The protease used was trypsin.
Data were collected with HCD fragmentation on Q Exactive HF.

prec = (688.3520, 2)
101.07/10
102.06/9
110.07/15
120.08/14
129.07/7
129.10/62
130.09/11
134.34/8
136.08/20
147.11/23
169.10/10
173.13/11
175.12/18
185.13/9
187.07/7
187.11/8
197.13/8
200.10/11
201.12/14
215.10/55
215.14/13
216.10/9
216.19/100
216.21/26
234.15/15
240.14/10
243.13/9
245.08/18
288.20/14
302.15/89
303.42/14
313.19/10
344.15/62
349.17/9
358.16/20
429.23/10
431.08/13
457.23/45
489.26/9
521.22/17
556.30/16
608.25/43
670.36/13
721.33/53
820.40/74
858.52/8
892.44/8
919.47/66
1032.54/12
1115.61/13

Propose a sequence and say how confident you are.
VDEIVVLSGDN(deam)SK
Conf.: secure

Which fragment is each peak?
imm(E): 102.06
y1-H2O: 129.10
y1-NH3: 130.09
y1: 147.11
internal LS-CO: 173.13
a2: 187.11
internal LS: 201.12
b2: 215.10
internal EI-CO: 215.14
y2: 234.15
internal EI: 243.13
internal DE: 245.08
b3: 344.15
y3: 349.17
internal DEI: 358.16
a4: 429.23
b4: 457.23
y5: 521.22
b5: 556.30
y6: 608.25
y7: 721.33
y8: 820.40
y9: 919.47